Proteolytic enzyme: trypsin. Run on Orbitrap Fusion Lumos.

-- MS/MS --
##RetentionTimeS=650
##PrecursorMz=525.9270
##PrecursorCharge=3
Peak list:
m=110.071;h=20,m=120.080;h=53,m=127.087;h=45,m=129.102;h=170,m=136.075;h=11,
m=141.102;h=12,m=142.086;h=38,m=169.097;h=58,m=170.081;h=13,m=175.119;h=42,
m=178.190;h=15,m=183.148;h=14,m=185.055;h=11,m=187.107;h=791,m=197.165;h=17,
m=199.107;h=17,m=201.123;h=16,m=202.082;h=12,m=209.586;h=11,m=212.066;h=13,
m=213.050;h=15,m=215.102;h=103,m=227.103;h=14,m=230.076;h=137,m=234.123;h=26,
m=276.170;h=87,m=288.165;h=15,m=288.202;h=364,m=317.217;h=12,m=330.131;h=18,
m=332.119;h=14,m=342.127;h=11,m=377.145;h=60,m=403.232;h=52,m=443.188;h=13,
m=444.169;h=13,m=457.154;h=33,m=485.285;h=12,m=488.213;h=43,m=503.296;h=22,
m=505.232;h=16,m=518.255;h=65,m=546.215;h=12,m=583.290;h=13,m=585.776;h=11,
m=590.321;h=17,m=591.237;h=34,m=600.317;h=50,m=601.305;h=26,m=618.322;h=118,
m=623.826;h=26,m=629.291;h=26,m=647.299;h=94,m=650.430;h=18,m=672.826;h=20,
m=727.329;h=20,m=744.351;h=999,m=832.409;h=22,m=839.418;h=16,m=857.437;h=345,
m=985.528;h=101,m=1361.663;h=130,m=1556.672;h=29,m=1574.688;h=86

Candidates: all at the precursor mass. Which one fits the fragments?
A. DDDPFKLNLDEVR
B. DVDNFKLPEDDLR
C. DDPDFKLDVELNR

Choice B, DVDNFKLPEDDLR.

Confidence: confident, 99%
Interpreted peaks: 120.080 is F immonium | 175.119 is y1 | 187.107 is a2 | 199.107 is internal PE-CO | 202.082 is internal DN-CO | 215.102 is b2 | 227.103 is internal PE | 230.076 is internal DN | 276.170 is internal FK | 288.202 is y2 | 330.131 is b3 | 342.127 is internal PED | 377.145 is internal DNF | 403.232 is y3 | 444.169 is b4 | 457.154 is internal PEDD | 503.296 is internal NFKL | 518.255 is y4 | 591.237 is b5 | 623.826 is y10++ | 629.291 is y5-H2O | 647.299 is y5 | 672.826 is y11-NH3++ | 727.329 is y6-NH3 | 744.351 is y6 | 832.409 is b7 | 839.418 is y7-H2O | 857.437 is y7 | 985.528 is y8 | 1361.663 is y11